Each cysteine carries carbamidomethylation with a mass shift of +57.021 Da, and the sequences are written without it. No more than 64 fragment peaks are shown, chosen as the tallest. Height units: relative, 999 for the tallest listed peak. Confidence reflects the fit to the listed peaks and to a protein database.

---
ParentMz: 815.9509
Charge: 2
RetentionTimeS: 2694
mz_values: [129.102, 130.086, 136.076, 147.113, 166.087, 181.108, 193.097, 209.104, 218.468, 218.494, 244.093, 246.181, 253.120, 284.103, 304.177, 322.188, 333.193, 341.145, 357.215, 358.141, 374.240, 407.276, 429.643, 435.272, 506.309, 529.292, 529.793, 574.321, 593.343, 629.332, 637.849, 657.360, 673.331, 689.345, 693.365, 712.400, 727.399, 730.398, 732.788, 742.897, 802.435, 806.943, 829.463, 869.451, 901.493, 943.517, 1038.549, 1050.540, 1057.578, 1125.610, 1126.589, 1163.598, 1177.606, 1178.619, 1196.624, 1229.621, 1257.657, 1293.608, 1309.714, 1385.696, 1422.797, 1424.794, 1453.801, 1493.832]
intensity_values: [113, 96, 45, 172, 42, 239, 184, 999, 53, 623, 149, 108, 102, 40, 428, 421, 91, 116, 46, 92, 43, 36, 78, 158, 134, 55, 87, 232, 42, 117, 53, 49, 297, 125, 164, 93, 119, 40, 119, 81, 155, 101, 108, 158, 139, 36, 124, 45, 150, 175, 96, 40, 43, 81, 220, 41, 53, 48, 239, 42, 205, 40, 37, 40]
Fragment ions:
mz,ion
129.102,y1-H2O
130.086,y1-NH3
147.113,y1
181.108,a2
209.104,b2
246.181,y2
304.177,b3-H2O
322.188,b3
357.215,y3-NH3
374.240,y3
407.276,a4
435.272,b4
506.309,b5
529.292,b10 2+
574.321,y5
593.343,b6
629.332,b12 2+
689.345,y6
693.365,b13 2+
712.400,b7-H2O
730.398,b7
742.897,b14 2+
802.435,y7
806.943,precursor-H2O 2+
829.463,b8
901.493,y8
1038.549,y9
1057.578,b10
1178.619,y11-H2O
1196.624,y11
1257.657,b12
1309.714,y12
1385.696,b13
1422.797,y13
1493.832,y14
Peptide call: HAILASHVLDAEQVK, 0.99
Formula: C72H119N21O22
Error: +2.1 ppm
Bond coverage: 13 of 14

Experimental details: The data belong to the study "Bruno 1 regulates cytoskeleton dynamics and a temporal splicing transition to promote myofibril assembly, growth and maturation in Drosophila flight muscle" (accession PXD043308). Sample organism: Drosophila melanogaster. Dissected flight muscle (30 flies per sample) processed with iST kit (trypsin); peptides separated on 25 cm C18 nanoLC column, 100 min gradient; Q Exactive HF, data-dependent top-10 acquisition, label-free. Proteolytic enzyme: trypsin. Spectra were recorded on Q Exactive HF using HCD fragmentation.